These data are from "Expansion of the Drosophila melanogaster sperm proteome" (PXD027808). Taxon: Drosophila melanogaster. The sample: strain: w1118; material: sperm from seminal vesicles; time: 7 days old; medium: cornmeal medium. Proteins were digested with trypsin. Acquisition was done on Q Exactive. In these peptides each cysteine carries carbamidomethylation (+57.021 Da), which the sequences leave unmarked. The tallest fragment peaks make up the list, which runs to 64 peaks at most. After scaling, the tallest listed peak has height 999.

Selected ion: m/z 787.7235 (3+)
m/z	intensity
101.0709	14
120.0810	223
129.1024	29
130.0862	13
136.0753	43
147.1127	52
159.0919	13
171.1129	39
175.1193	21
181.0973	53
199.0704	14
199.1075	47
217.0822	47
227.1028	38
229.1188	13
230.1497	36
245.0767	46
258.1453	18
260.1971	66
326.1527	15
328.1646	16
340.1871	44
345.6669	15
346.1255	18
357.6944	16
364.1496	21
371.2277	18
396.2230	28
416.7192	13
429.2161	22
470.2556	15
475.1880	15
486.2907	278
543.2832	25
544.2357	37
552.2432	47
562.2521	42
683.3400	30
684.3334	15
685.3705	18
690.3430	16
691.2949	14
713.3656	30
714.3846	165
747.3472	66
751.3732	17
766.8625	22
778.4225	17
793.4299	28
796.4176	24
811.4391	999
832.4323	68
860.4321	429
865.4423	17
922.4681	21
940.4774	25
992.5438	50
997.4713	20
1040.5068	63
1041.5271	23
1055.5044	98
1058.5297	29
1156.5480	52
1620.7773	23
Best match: FPGLQM[Oxidation]GLPTFTDEPPMPELK (99%)
Precursor mass error: +2.3 ppm; Cleavages seen: 12 of 20; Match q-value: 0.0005; From protein: MIP05510p (CG12973, Q9VP43); Taxon: Drosophila melanogaster; Precursor neutral mass: 2360.149 Da
Fragment matches: 147.1127 = y1, 260.1971 = y2, 486.2907 = y4, 714.3846 = y6, 357.6944 = y6²⁺, 811.4391 = y7, 940.4774 = y8, 1055.5044 = y9, 1156.5480 = y10, 751.3732 = y13²⁺, 543.2832 = b5, 747.3472 = b7, 860.4321 = b8, 1058.5297 = b10, 129.1024 = y1-H2O, 130.0862 = y1-NH3, 371.2277 = y3-H2O, 793.4299 = y7-H2O, 922.4681 = y8-H2O, 1040.5068 = b10-H2O, 832.4323 = a8, 171.1129 = GL internal, 181.0973 = PT-H2O internal, 199.0704 = TD-H2O internal, 199.1075 = PT internal, 217.0822 = TD internal, 227.1028 = EP internal, 245.0767 = DE internal, 326.1527 = PPM internal, 340.1871 = PEL internal, 346.1255 = TDE internal, 364.1496 = FTD internal, 396.2230 = PGLQ internal, 552.2432 = PPMPE internal, 562.2521 = PTFTD internal, 691.2949 = PTFTDE internal, 101.0709 = imm Q, 120.0810 = imm F